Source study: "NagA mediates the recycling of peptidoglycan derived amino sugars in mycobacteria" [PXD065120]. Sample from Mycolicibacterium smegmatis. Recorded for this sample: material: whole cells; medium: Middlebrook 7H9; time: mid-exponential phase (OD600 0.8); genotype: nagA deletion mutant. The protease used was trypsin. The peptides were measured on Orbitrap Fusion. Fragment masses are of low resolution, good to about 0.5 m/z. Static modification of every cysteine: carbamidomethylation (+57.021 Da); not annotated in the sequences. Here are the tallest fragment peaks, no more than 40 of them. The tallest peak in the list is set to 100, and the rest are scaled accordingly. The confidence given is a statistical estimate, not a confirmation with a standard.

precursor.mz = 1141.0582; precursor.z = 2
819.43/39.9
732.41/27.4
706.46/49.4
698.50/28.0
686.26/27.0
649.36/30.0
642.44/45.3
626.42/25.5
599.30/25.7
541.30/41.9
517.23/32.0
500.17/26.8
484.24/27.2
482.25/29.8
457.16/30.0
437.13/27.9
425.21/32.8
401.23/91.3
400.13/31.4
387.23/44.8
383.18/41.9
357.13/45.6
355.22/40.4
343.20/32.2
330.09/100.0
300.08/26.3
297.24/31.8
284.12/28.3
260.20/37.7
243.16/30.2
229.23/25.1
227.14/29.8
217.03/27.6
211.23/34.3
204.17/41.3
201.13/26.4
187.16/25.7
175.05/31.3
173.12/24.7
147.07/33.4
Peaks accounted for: 147.07 y1; 260.20 y2; 649.36 y5; 706.46 y6; 819.43 y7; 698.50 y12++; 217.03 b2; 330.09 b3; 401.23 b4; 500.17 b5; 686.26 b6; 484.24 y4-H2O; 383.18 b4-H2O; 482.25 b5-H2O
Leading candidate: TDLAVWAEDTM[Oxidation]NVIGM[Oxidation]IELK (confidence 99%)
Formula: C99H161N23O34S2 | Calculated mass: 2280.1018 Da | Share of listed intensity explained: 41% | Cleavages seen: 11 of 19 | Protein's organism: Mycolicibacterium smegmatis | Observed mass: 2280.102 Da